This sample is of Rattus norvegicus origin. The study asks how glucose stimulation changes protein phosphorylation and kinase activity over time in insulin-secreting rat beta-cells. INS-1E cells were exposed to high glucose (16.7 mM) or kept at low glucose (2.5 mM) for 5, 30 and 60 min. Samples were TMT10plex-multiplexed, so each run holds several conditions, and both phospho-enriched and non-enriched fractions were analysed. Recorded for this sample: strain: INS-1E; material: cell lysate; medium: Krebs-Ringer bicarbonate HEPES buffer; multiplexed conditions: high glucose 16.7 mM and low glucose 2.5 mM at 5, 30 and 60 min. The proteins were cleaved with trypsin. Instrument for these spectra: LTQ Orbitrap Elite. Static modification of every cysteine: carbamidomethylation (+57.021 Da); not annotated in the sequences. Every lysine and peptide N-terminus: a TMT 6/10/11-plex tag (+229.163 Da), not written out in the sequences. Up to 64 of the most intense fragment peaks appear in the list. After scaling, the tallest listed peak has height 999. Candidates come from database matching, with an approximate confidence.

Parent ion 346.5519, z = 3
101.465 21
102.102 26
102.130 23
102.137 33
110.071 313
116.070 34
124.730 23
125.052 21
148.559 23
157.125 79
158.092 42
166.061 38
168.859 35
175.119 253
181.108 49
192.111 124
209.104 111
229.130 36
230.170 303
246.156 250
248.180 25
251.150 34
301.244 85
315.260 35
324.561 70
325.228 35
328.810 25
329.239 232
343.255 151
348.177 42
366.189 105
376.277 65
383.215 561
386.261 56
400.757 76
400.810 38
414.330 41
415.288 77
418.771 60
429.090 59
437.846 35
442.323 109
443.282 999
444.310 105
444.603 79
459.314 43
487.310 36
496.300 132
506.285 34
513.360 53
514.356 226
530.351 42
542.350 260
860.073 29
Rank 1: VNVIHAR
Confidence: very strong
Elemental formula: C43[13C]4H81N14[15N]O11; Monoisotopic mass: 1036.6345 Da; Precursor mass error: -0.6 ppm; Explained intensity: 71%; Cleavages seen: 6 of 6; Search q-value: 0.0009; Source protein: AP-2 complex subunit mu (Ap2m1, P84092); Protein's organism: Rattus norvegicus; Order not fixed by the main ion series: none
Peaks accounted for:
101.465 21 unknown
102.102 26 unknown
102.130 23 unknown
102.137 33 unknown
110.071 313 Imm-H
116.070 34 unknown
124.730 23 unknown
125.052 21 unknown
148.559 23 unknown
157.125 79 unknown
158.092 42 y1-NH3
166.061 38 unknown
168.859 35 unknown
175.119 253 y1
181.108 49 internal HA-CO
192.111 124 y3 2+
209.104 111 internal HA
229.130 36 y2-NH3
230.170 303 cleaved tag
246.156 250 y2
248.180 25 unknown
251.150 34 internal IH
301.244 85 a1
315.260 35 unknown
324.561 70 unknown
325.228 35 unknown
328.810 25 unknown
329.239 232 b1
343.255 151 unknown
348.177 42 unknown
366.189 105 y3-NH3
376.277 65 unknown
383.215 561 y3
386.261 56 unknown
400.757 76 unknown
400.810 38 unknown
414.330 41 unknown
415.288 77 a2
418.771 60 unknown
429.090 59 unknown
437.846 35 unknown
442.323 109 unknown
443.282 999 b2
444.310 105 unknown
444.603 79 unknown
459.314 43 unknown
487.310 36 unknown
496.300 132 y4
506.285 34 unknown
513.360 53 unknown
514.356 226 a3
530.351 42 unknown
542.350 260 b3
860.073 29 unknown